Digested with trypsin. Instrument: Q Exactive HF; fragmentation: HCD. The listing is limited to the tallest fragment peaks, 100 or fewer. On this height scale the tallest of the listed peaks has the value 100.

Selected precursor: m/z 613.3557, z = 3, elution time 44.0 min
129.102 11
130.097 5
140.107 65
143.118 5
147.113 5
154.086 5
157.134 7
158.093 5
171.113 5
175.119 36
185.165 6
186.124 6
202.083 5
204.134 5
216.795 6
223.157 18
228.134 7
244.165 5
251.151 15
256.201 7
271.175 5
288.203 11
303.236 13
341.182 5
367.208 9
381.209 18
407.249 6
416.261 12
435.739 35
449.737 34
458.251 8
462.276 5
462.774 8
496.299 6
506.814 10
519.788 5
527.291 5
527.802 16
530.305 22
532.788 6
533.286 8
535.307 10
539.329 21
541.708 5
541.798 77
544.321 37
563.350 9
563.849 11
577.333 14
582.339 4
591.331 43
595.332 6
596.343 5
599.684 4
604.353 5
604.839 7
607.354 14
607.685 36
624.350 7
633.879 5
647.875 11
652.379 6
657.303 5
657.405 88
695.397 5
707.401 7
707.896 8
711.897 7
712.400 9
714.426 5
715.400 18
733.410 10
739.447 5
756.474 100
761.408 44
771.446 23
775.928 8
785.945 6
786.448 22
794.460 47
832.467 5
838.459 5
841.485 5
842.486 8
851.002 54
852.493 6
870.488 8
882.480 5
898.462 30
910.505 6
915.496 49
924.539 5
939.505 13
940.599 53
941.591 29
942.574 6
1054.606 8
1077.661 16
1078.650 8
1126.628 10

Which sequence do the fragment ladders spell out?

A neutral mass of 1837.045 Da follows from the precursor at m/z 613.3557 with charge 3+.

y series (read from the C-terminus; start 19.018, water plus a proton):
y1 175.119: +156.101 = R
y2 288.203: +113.084 = L/I
y3 416.261: +128.058 = Q
y4 544.321: +128.060 = Q
y5 657.405: +113.084 = L/I
y6 756.474: +99.069 = V
y ion 940.599: +184.125 = a mass that would fit A + L/I
y ion 1077.661: +137.062 = H
Delta mass, final y ion to intact peptide (MH+): 760.39 = a gap, not read here

For the b series, read from the N-terminus and start from a proton (1.007):
b2 251.151: +250.144 = a mass that would fit H + L/I
b3 407.249: +156.098 = R
b4 535.307: +128.058 = Q
b6 761.408: +226.101 = a mass that would fit E + P
b7 898.462: +137.054 = H

Sequence with mass gaps: [250.144]RQ[226.101]H[184.125]VLQQLR. Any L could be I.

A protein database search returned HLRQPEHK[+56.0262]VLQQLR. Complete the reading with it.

250.144: HL, 250.143 by calculation
226.101: PE, 226.095 by calculation
184.125: K[+56.0262], 184.121 by calculation
Peptide mass: 1837.043 Da (calculated).

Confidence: 90%
Ions assigned: 756.474 (y6), 657.405 (y5), 541.798 (b8++), 851.002 (y13++), 940.599 (y7), 794.460 (y12++), 761.408 (b6), 591.331 (b9++), 544.321 (y4), 607.685 (parent-NH3+++), 175.119 (y1), 449.737 (b7++), 898.462 (b7), 539.329 (y8++), 381.209 (b6++), 223.157 (a2), 1077.661 (y8), 251.151 (b2), 607.354 (parent-H2O+++), 416.261 (y3), 647.875 (b10++), 288.203 (y2), 733.410 (a6), 535.307 (b4), 712.400 (b11++ iso1), 775.928 (b12++), 533.286 (b8-NH3++), 842.486 (y13-NH3++), 707.896 (y11-NH3++), 711.897 (b11++), 707.401 (y11-H2O++), 407.249 (b3), 652.379 (y10++), 595.332 (y9-NH3++), 785.945 (y12-NH3++), 532.788 (b8-H2O++), 527.291 (y4-NH3), 158.093 (y1-NH3), 739.447 (y6-NH3), 271.175 (y2-NH3), 832.467 (b13++)